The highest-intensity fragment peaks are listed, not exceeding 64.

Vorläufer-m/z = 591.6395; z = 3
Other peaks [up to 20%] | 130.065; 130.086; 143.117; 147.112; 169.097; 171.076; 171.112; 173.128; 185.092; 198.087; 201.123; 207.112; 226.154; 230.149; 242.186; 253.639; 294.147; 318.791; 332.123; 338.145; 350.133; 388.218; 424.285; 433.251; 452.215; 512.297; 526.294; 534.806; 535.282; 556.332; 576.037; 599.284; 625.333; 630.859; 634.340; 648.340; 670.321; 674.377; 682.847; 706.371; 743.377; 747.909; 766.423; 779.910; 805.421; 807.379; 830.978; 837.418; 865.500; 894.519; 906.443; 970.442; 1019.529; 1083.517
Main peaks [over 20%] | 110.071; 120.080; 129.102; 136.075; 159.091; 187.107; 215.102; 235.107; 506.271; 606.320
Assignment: VDFSLKLYHAFSAM[Oxidation]K 0.99
Calculated monoisotopic mass: 1771.8967 Da
Error: -0.0 ppm
Matched intensity: 60%
Source protein: Plasma protease C1 inhibitor (SERPING1, P05155)
Organism: Homo sapiens
Order not shown by the fragments: S4-L5, S12-A13
Marked peaks: y1-H2O = 129.10; imm(F) = 120.08; imm(H) = 110.07; y10²⁺ = 606.32; imm(Y) = 136.08; b2 = 215.10; a2 = 187.11; y6 = 670.32; y14-CH4SO²⁺ = 805.42; y12²⁺ = 706.37; y5 = 599.28; y8-CH4SO = 906.44; y12-CH4SO²⁺ = 674.38; y13-CH4SO²⁺ = 747.91; y9-CH4SO = 1019.53; y13²⁺ = 779.91; y14²⁺ = 837.42; y8 = 970.44; y1 = 147.11; y7 = 807.38; y2 = 294.15; y4 = 452.22; y9 = 1083.52; y7-CH4SO = 743.38; DFS-H2O internal = 332.12; DFS internal = 350.13; y4-CH4SO = 388.22; y2-CH4SO = 230.15; y1-NH3 = 130.09

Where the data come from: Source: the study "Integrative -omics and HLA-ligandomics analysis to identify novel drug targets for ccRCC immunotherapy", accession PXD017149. Origin (species): Homo sapiens. Sample details: material: tumor tissue; clinical group: clear cell renal cell carcinoma; extract: HLA class II peptides (Tü39 and L243 immunoprecipitation). Which protease was used? None; the peptides were measured undigested. Run on LTQ Orbitrap, fragmented with HCD.